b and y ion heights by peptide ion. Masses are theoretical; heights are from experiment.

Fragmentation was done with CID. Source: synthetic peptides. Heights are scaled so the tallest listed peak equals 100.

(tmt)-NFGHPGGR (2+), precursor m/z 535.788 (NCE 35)
<peaks>
175.1190 : 8 y1
232.1404 : 2 y2
289.1619 : 3 y3
343.1846 : 12 b4^2
344.2131 : 23 b1
386.2146 : 49 y4
391.7110 : 2 b5^2
420.2217 : 11 b6^2
448.7325 : 10 b7^2
491.2816 : 20 b2
523.2736 : 9 y5
548.3030 : 23 b3
580.2950 : 25 y6
685.3619 : 100 b4
727.3634 : 31 y7
782.4147 : 2 b5
839.4362 : 2 b6
896.4576 : 18 b7
</peaks>

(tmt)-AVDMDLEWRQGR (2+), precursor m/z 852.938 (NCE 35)
<peaks>
301.2073 : 6 b1
360.1990 : 6 y3
400.2757 : 6 b2
416.2146 : 2 y6^2
472.7567 : 12 y7^2
515.3027 : 74 b3
516.3001 : 11 y4
530.2701 : 6 y8^2
595.7904 : 29 y9^2
646.3431 : 5 b4
653.3038 : 4 y10^2
673.3422 : 6 b9^2
702.3794 : 35 y5
737.3715 : 4 b10^2
761.3701 : 100 b5
765.8823 : 21 b11^2
831.4220 : 19 y6
874.4542 : 6 b6
944.5061 : 64 y7
1003.4968 : 41 b7
1059.5330 : 8 y8
1189.5760 : 6 b8
1190.5735 : 35 y9
1305.6005 : 3 y10
1345.6772 : 4 b9
1404.6688 : 3 y11
1530.7572 : 10 b11
</peaks>

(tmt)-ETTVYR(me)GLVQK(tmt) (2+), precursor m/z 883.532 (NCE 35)
<peaks>
359.2128 : 17 b1
376.2757 : 44 y1
460.2605 : 8 b2
497.2820 : 1 b6^2
504.3343 : 35 y2
525.7927 : 2 b7^2
553.8478 : 7 y7^2
561.3082 : 17 b3
582.3347 : 3 b8^2
603.4027 : 33 y3
631.8690 : 11 b9^2
653.9059 : 12 y9^2
660.3766 : 33 b4
695.8983 : 24 b10^2
704.4297 : 100 y10^2
716.4868 : 16 y4
773.5082 : 97 y5
823.4399 : 28 b5
943.6250 : 11 y6
993.5566 : 21 b6
1050.5781 : 12 b7
1106.6884 : 30 y7
1163.6622 : 13 b8
1205.7567 : 12 y8
1262.7306 : 33 b9
1306.8044 : 9 y9
1390.7892 : 42 b10
1407.8522 : 25 y10
</peaks>

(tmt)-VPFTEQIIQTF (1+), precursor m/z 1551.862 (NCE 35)
<peaks>
573.3598 : 4 b3
674.4075 : 6 b4
803.4501 : 22 b5
931.5087 : 59 b6
1044.5928 : 100 b7
1157.6768 : 96 b8
1223.6306 : 30 y10
1285.7354 : 88 b9
1386.7831 : 63 b10
</peaks>

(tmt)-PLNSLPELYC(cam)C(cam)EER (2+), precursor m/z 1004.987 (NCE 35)
<peaks>
304.1616 : 3 y2
327.2230 : 2 b1
433.2041 : 1 y3
440.3070 : 10 b2
554.3500 : 31 b3
579.7313 : 2 y8^2
593.2348 : 3 y4
628.2578 : 1 y9^2
641.3820 : 45 b4
728.3158 : 2 y11^2
753.2654 : 13 y5
754.4661 : 50 b5
785.3372 : 2 y12^2
841.8793 : 4 y13^2
851.5188 : 2 b6
916.3287 : 15 y6
980.5614 : 19 b7
1029.4128 : 22 y7
1093.6455 : 17 b8
1158.4554 : 4 y8
1255.5082 : 100 y9
1256.7089 : 56 b9
1368.5923 : 14 y10
1416.7395 : 4 b10
1455.6243 : 19 y11
1569.6672 : 15 y12
1576.7701 : 1 b11
1682.7512 : 4 y13
1705.8127 : 5 b12
1834.8553 : 12 b13
</peaks>

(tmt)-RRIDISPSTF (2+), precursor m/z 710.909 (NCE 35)
<peaks>
267.1339 : 6 y2
354.1660 : 2 y3
386.2713 : 100 b1
442.2874 : 8 b5^2
451.2187 : 46 y4
485.8034 : 15 b6^2
534.3298 : 8 b7^2
538.2507 : 15 y5
542.3724 : 10 b2
577.8458 : 6 b8^2
628.3696 : 50 b9^2
651.3348 : 15 y6
655.4565 : 6 b3
770.4835 : 69 b4
883.5675 : 12 b5
970.5995 : 2 b6
1035.5470 : 10 y9
</peaks>

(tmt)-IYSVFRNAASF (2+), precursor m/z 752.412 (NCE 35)
<peaks>
253.1183 : 5 y2
343.2543 : 38 b1
498.2974 : 28 b6^2
506.3176 : 26 b2
555.3189 : 26 b7^2
581.2880 : 2 y10^2
590.8375 : 21 b8^2
593.3496 : 19 b3
626.3560 : 45 b9^2
665.3365 : 10 y6
669.8720 : 51 b10^2
692.4180 : 39 b4
812.4050 : 21 y7
839.4865 : 27 b5
911.4734 : 13 y8
995.5876 : 5 b6
998.5054 : 38 y9
1109.6305 : 2 b7
1161.5687 : 100 y10
1180.6676 : 4 b8
1251.7047 : 8 b9
</peaks>

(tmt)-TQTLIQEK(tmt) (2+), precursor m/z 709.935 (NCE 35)
<peaks>
331.2179 : 23 b1
373.7341 : 2 y4^2
376.2757 : 84 y1
430.2762 : 3 y5^2
459.2765 : 26 b2
480.8000 : 8 y6^2
505.3183 : 32 y2
544.8293 : 6 y7^2
560.3242 : 46 b3
633.3769 : 82 y3
673.4082 : 100 b4
746.4610 : 66 y4
786.4922 : 68 b5
859.5450 : 39 y5
914.5508 : 38 b6
960.5927 : 44 y6
1043.5934 : 59 b7
1088.6512 : 31 y7
</peaks>

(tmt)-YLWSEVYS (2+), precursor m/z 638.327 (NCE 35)
<peaks>
269.1132 : 28 y2
506.3176 : 8 b2
584.2562 : 3 y5
692.3969 : 6 b3
908.4716 : 17 b5
1007.5400 : 100 b6
</peaks>

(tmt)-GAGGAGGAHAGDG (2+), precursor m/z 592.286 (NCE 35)
<peaks>
287.1917 : 1 b1
415.2502 : 2 b3
433.2275 : 100 b9^2
456.1837 : 13 y5
468.7461 : 53 b10^2
472.2717 : 2 b4
497.2568 : 40 b11^2
527.2208 : 4 y6
543.3088 : 9 b5
554.7703 : 94 b12^2
600.3303 : 2 b6
641.2638 : 7 y8
657.3517 : 8 b7
728.3889 : 46 b8
769.3223 : 2 y10
826.3438 : 2 y11
865.4478 : 8 b9
</peaks>

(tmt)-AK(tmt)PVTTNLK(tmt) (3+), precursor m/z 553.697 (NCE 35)
<peaks>
376.2757 : 30 y1
489.3598 : 22 y2
528.8445 : 100 b6^2
585.8660 : 6 b7^2
603.4027 : 26 y3
642.4080 : 9 b8^2
1056.6818 : 1 b6
</peaks>